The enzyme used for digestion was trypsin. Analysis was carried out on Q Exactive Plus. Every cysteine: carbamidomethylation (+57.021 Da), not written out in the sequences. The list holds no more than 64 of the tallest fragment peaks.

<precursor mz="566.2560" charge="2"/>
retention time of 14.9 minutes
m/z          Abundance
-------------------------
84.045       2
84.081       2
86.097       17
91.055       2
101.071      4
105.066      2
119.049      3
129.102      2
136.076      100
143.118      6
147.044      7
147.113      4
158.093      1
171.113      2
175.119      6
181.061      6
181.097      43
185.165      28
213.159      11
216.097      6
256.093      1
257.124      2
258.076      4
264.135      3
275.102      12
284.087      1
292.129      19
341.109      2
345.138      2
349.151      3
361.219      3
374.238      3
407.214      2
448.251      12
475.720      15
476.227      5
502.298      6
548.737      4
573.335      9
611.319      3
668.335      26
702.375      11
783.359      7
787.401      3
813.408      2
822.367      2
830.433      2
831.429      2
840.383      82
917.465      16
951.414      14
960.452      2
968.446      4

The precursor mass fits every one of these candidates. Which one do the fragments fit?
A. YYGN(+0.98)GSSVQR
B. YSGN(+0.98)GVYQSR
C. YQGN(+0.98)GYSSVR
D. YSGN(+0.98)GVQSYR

It is C, YQGN(+0.98)GYSSVR.

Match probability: 0.99
Peak annotations: 175.12 [y1] | 361.22 [y3] | 448.25 [y4] | 611.32 [y5] | 668.34 [y6] | 783.36 [y7] | 840.38 [y8] | 968.45 [y9] | 292.13 [b2] | 349.15 [b3] | 158.09 [y1-NH3] | 822.37 [y8-H2O] | 951.41 [y9-NH3] | 475.72 [y9-H2O²⁺] | 275.10 [b2-NH3] | 264.14 [a2] | 84.05 [imm Q-NH3] | 101.07 [imm Q] | 136.08 [imm Y]